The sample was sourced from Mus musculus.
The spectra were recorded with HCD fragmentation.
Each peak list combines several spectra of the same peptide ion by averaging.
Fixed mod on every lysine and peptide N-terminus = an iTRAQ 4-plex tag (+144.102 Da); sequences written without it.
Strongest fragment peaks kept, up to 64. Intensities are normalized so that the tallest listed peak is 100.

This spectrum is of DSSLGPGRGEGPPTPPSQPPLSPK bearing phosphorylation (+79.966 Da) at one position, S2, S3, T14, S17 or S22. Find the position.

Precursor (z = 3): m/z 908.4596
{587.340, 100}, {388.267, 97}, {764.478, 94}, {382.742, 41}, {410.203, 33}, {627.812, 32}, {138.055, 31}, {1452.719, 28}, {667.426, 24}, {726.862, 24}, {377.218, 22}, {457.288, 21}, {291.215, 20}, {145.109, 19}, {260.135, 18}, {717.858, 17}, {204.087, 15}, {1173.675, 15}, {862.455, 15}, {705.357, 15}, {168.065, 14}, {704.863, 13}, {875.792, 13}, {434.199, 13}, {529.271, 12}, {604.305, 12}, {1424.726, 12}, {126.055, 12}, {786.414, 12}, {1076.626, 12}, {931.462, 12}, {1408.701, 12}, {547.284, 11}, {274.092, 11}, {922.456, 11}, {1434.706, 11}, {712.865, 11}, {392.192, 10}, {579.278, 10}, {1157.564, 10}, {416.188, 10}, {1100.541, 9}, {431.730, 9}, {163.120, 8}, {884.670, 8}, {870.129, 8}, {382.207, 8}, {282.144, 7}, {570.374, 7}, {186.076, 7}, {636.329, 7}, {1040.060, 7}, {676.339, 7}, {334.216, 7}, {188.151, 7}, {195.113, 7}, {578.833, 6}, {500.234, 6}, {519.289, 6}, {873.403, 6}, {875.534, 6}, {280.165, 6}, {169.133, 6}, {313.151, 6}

Modified at S22: DSSLGPGRGEGPPTPPSQPPLS(ph)PK. Judged by y6(2+) at 431.730, y6 at 862.455 and b18(2+) at 931.462, the fit is to S22 and not to S17. ion(s): y6(2+) at 431.730, y6 at 862.455 and b18(2+) at 931.462 | fits: S22 | does not fit: T14. Ion evidence (b12(2+) at 627.812, b14(2+) at 726.862 and b14 at 1452.719) fits S22, not S3.

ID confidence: firm
Annotated peaks:
mz,ion
291.22,y1
388.27,y2
862.46,y6
431.73,y6(2+)
636.33,y10(2+)
260.14,b1
434.20,b3
547.28,b4
604.31,b5
1100.54,b10
1157.56,b11
627.81,b12(2+)
676.34,b13(2+)
1452.72,b14
726.86,b14(2+)
931.46,b18(2+)
457.29,y3-H3PO4
570.37,y4-H3PO4
667.43,y5-H3PO4
334.22,y5-H3PO4(2+)
764.48,y6-H3PO4
382.74,y6-H3PO4(2+)
1076.63,y9-H3PO4
1173.68,y10-H3PO4
587.34,y10-H3PO4(2+)
1040.06,y20-H3PO4(2+)
416.19,b3-H2O
529.27,b4-H2O
1434.71,b14-H2O
717.86,b14-H2O(2+)
922.46,b18-H2O(2+)
519.29,a4
1424.73,a14
875.79,p-H3PO4(3+)
195.11,internal PP
282.14,internal PPS
313.15,internal PSQ
410.20,internal PPSQ
145.11,cleaved tag